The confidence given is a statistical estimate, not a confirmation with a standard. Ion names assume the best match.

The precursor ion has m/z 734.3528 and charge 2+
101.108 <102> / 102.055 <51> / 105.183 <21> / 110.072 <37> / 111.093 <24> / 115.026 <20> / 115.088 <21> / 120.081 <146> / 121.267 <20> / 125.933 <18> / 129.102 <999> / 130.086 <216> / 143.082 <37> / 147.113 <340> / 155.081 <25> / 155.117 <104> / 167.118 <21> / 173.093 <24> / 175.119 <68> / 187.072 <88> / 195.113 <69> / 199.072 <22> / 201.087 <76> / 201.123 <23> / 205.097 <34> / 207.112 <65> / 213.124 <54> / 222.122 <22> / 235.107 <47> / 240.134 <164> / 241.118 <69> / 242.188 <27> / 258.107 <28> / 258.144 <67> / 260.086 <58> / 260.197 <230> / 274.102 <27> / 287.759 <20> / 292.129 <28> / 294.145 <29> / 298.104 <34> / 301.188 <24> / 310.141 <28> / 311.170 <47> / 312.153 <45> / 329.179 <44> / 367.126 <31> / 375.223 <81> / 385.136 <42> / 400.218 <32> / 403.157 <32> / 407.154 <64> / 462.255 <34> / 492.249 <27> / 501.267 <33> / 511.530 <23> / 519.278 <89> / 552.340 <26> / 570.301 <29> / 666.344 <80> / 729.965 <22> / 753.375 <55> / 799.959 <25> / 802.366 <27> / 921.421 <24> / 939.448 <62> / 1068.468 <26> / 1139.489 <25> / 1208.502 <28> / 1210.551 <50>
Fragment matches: 101.108: a1 | 102.055: imm. E | 115.088: int(AA-CO) | 120.081: imm. F | 129.102: y1-H2O | 130.086: y1-NH3 | 143.082: int(AA) | 147.113: y1 | 173.093: int(EA-CO) | 187.072: int(EG) | 201.087: int(EA) | 205.097: int(FG) | 207.112: int(SF-CO) | 235.107: int(SF) | 240.134: b2-H2O | 241.118: b2-NH3 | 242.188: y2-H2O | 258.107: int(AEG) | 258.144: b2 | 260.086: int(GSD) | 260.197: y2 | 274.102: int(GES) | 292.129: int(SFG) | 301.188: a3 | 311.170: b3-H2O | 312.153: b3-NH3 | 329.179: b3 | 375.223: y3 | 400.218: b4 | 407.154: int(FGSD) | 462.255: y4 | 501.267: y5-H2O | 519.278: y5 | 666.344: y6 | 753.375: y7 | 802.366: b8 | 921.421: y9-H2O | 939.448: y9 | 1068.468: y10 | 1208.502: b12 | 1210.551: y12
Suggested sequence: KEAAEGESFGSDLK
Conf.: 99%
Modified residues: none
Mass error: +1.5 ppm
Intensity explained: 80%
Bonds covered: 11 of 13
Observed mass: 1466.691 Da

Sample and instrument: Species: Chlamydomonas reinhardtii. The study characterises the ciliary glycocalyx of Chlamydomonas reinhardtii, whose main component is the mucin-like glycoprotein FMG1B, using cryo-EM, cryo-ET and proteomics, and compares wild type with fmg1b and fmg1a-fmg1b mutants. The runs deposited here are in-source CID LC-MS/MS analyses of isolated cilia from the wild-type strain, used to identify N-glycosites of FMG1B. The digesting enzyme was trypsin. Instrument: Q Exactive HF (fragmentation by HCD).